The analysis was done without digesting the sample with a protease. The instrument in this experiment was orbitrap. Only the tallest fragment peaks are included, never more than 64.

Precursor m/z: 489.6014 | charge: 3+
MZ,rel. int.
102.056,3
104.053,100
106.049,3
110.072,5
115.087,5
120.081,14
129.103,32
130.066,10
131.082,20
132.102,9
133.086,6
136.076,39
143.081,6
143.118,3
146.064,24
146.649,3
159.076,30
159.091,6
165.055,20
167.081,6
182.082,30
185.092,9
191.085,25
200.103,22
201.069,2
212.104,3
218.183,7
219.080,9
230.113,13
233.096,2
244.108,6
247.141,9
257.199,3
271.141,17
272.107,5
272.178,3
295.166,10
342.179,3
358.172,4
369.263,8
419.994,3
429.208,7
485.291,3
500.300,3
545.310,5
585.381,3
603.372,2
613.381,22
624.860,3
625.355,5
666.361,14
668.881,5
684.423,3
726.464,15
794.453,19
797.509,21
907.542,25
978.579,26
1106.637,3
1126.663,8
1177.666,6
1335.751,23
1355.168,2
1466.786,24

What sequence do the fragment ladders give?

Precursor at m/z 489.6014 and 3+, hence neutral mass 1465.782 Da.

Series: y; read from: C-terminus; start: water plus a proton (19.018):
y1 182.082: +163.064 = Y
y2 295.166: +113.084 = L/I
y? 666.361: +371.195 = residues left unassigned
y? 794.453: +128.092 = K
y? 907.542: +113.089 = L/I
y? 978.579: +71.037 = A
y? 1106.637: +128.058 = Q
y? 1177.666: +71.029 = A
y? 1335.751: +158.085 = a gap (could be A + S, or G + T, in either order)
From the last y ion up to MH+: 131.04 = M

That gives M<gap 158.085>AQALK<gap 371.195>LY; these steps do not settle the rest. Leu and Ile weigh the same, so both are written L.

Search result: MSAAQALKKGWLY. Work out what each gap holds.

The gap of 158.085 is SA, calculated 158.069.
The gap of 371.195 is KGW, calculated 371.196.
Whole peptide: calculated 1465.775 Da, measured 1465.782.

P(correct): 99%
Explained peaks: y1 182.082, y2 295.166, y5 666.361, y6 794.453, y7 907.542, y8 978.579, y9 1106.637, y10 1177.666, y11²⁺ 624.860, y12 1335.751, b2 219.080, y9-NH3²⁺ 545.310, b2-H2O 201.069, b3-H2O 272.107, a2 191.085, precursor 1466.786, int AA-CO 115.087, int SA-CO 131.082, int AA 143.081, int SA 159.076, int AQ 200.103, int SAA-H2O 212.104, int SAA 230.113, int GW 244.108, int KK 257.199, int AAQ 271.141, int AAQA 342.179, int SAAQ 358.172, int KGWL 485.291, int KKGW 500.300, immonium M 104.053, immonium Y 136.076, immonium W 159.091